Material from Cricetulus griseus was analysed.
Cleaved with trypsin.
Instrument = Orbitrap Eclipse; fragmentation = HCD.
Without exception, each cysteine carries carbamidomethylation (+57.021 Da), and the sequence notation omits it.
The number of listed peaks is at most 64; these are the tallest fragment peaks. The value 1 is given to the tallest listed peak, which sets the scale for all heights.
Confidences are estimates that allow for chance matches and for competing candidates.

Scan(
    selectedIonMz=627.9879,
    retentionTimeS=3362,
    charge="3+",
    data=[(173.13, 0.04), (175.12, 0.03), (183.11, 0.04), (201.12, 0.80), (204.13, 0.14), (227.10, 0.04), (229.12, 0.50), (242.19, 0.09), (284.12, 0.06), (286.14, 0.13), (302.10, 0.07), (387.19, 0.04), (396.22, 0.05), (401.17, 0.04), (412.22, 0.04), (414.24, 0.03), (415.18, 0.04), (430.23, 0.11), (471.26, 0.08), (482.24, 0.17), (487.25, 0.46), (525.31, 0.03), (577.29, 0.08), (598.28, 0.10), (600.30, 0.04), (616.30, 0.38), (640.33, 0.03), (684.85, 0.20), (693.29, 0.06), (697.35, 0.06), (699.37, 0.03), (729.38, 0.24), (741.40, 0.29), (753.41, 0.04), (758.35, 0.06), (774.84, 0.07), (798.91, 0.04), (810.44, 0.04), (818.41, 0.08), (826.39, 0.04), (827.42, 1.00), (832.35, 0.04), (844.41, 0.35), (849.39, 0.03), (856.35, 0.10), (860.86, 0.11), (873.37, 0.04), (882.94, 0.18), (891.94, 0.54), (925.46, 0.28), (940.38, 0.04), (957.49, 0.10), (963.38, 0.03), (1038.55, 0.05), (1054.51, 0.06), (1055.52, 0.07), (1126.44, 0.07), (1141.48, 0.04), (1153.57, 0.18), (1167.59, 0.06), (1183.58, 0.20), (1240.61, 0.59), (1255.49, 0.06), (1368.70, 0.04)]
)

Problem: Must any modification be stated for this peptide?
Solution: No, nothing to report.

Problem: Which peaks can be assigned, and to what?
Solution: 201.12: a2, 204.13: y2, 227.10: int PE, 229.12: b2, 242.19: int LK, 284.12: int GPE, 286.14: b3, 302.10: int EGD, 401.17: b4, 412.22: y4-18, 414.24: int GDLK, 415.18: int EGDL, 430.23: y4, 487.25: y5, 577.29: b11^2, 598.28: y6-18, 616.30: y6, 684.85: y13^2, 699.37: b7, 729.38: y7, 741.40: y14^2, 798.91: y15^2, 818.41: y16-18^2, 826.39: y8-18, 827.42: y16^2, 844.41: y8, 882.94: y17-18^2, 891.94: y17^2, 925.46: b9, 957.49: y9, 1038.55: b10, 1153.57: b11, 1183.58: y11, 1240.61: y12, 1368.70: y13

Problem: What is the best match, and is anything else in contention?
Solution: VEGDLKGPEIDIEGPEGK - confident
Apparently also in the isolation window: YGDFRADDADEFGYSR, 3+, precursor 628.60. Ions: 175.12: y1, 482.24: y4, 758.35: y6, 873.37: y7, 940.38: b8, 1126.44: b10, 1255.49: b11